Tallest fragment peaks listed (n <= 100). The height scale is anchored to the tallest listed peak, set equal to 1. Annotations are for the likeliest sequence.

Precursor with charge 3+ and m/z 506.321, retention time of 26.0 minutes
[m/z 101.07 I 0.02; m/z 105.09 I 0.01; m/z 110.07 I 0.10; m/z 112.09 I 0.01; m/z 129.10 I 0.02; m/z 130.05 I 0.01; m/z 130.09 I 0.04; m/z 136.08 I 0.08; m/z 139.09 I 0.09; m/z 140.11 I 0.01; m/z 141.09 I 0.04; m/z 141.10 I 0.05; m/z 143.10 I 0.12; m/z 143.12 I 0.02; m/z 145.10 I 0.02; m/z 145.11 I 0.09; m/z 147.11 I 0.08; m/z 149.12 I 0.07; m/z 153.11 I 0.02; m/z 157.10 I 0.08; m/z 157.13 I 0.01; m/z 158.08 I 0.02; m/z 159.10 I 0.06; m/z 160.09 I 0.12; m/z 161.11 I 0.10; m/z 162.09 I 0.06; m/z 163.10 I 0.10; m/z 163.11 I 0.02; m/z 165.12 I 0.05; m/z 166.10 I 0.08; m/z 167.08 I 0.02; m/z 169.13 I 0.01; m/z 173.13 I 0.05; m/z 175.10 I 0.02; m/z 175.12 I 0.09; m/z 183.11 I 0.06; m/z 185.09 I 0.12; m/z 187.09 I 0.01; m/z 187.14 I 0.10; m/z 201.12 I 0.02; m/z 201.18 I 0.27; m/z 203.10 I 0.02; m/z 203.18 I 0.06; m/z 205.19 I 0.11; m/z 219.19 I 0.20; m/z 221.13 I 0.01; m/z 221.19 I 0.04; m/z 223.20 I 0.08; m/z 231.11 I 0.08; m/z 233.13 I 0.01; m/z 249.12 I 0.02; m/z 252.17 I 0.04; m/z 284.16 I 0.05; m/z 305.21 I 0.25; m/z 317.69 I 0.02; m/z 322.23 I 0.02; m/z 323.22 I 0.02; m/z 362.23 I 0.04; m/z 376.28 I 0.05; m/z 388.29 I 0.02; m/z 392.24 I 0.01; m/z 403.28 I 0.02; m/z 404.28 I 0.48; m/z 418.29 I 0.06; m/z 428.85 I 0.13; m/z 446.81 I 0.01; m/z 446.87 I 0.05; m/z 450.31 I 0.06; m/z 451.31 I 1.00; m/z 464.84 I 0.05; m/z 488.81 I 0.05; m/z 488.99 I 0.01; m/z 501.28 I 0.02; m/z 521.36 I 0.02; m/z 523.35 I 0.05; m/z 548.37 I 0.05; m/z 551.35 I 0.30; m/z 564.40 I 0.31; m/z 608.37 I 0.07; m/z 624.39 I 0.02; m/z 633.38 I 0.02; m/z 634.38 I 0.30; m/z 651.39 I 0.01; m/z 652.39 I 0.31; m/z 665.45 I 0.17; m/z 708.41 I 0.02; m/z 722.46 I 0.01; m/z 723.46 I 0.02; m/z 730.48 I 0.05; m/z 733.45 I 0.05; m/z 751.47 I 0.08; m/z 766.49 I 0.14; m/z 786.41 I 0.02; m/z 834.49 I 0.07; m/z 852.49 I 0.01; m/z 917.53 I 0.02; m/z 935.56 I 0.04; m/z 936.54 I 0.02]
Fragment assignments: internal TV-CO = 173.13 | internal TV-H2O = 183.11 | internal TT-H2O = 185.09 | internal TV = 201.12 | internal TT = 203.10 | internal FT-CO = 221.13 | internal FT-H2O = 231.11 | internal FT = 249.12 | tag ion = 305.21 | a1 = 376.28 | b1 = 404.28 | y1 = 451.31 | a2 = 523.35 | b2 = 551.35 | y2 = 564.40 | b3-H2O = 634.38 | b3 = 652.39 | y3 = 665.45 | a4 = 723.46 | b4-H2O = 733.45 | b4 = 751.47 | y4 = 766.49 | b5-H2O = 834.49
Suggested sequence: [+304.2054]-VFTVTTIK[+304.2054]
Conf.: 99%
Also possible: n/a
Elemental formula: C57[13C]14H121N15[15N]2O18 | Calculated monoisotopic mass: 1515.9486 Da | Neutral mass: 1515.941 Da | Residues whose order the peaks leave open: none

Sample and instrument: The biological source of the sample is Acanthochromis polyacanthus. The protein sample was treated with trypsin for digestion. Acquisition instrument: Q Exactive HF.